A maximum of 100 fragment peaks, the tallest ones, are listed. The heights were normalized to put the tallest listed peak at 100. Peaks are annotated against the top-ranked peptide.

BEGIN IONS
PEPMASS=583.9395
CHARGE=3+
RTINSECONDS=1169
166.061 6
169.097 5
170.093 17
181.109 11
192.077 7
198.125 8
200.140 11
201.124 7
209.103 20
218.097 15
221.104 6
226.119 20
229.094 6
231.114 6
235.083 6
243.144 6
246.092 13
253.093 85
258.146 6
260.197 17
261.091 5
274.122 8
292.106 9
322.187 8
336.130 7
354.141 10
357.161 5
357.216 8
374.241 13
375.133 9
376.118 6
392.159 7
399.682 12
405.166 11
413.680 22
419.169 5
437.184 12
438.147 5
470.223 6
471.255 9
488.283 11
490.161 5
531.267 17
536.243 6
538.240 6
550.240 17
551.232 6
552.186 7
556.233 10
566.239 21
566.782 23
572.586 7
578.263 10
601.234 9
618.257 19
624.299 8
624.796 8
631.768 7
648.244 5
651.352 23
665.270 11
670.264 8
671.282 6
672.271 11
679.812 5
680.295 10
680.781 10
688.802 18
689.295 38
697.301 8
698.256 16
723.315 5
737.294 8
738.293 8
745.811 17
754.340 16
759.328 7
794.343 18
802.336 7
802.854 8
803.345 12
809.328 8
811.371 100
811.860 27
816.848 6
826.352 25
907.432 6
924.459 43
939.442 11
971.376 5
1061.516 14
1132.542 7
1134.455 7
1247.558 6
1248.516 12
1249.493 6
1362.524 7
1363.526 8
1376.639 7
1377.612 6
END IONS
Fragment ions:
y6: 811.37
y7: 924.46
b6: 689.30
b7: 826.35
y5: 651.35
y9²⁺: 566.78
b7²⁺: 413.68
b2-NH3: 226.12
internal AH: 209.10
b5: 618.26
b11²⁺: 688.80
y6-NH3: 794.34
y2: 260.20
b9²⁺: 550.24
b12²⁺: 745.81
y8²⁺: 531.27
y12²⁺: 754.34
internal NM-CO: 218.10
y8: 1061.52
internal NM: 246.09
y3: 374.24
internal IC[Carbamidomethyl]Y: 437.18
b8: 939.44
b7-NH3²⁺: 405.17
internal AH-CO: 181.11
y4: 488.28
b6-NH3: 672.27
precursor-NH3³⁺: 578.26
y11-NH3²⁺: 680.30
b5-NH3: 601.23
internal NME: 375.13
y4-NH3: 471.26
b7-NH3: 809.33
y13-NH3²⁺: 802.85
internal AHI: 322.19
y3-NH3: 357.22
y10²⁺ isotope: 624.80
b12-NH3²⁺: 737.29
internal IC[Carbamidomethyl]: 274.12
y10²⁺: 624.30
internal YNN: 392.16
internal C[Carbamidomethyl]YNN: 552.19
b10²⁺: 631.77
y9: 1132.54
y11: 1376.64
b6-H2O: 671.28
b2: 243.14
internal NN: 229.09
b8²⁺: 470.22
y7-NH3: 907.43
internal MED: 376.12
internal IC[Carbamidomethyl]YN: 551.23
internal C[Carbamidomethyl]YN: 438.15
y11-H2O²⁺: 679.81
internal NMED: 490.16
internal ME: 261.09
b3-NH3: 357.16
Proposed sequence: KNMEDAHIC[Carbamidomethyl]YNNLK
ID confidence: 0.99
Close rivals: -
Modified residues: carbamidomethylation on C9
Chemical formula: C73H116N22O24S2
Calculated monoisotopic mass: 1748.7974 Da
Bond coverage: 11 of 13
Order not shown by the fragments: K1-N2, L13-K14

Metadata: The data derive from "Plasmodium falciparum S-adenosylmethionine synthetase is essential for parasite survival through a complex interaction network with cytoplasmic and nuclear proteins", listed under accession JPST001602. Sample details: organism: Plasmodium falciparum; strain: NF54; extract: streptavidin pull-down of biotinylated proteins; method: nanoLC-MS/MS Orbitrap Exploris 480 DDA positive mode. For digestion, trypsin was used. Fragmentation type: HCD.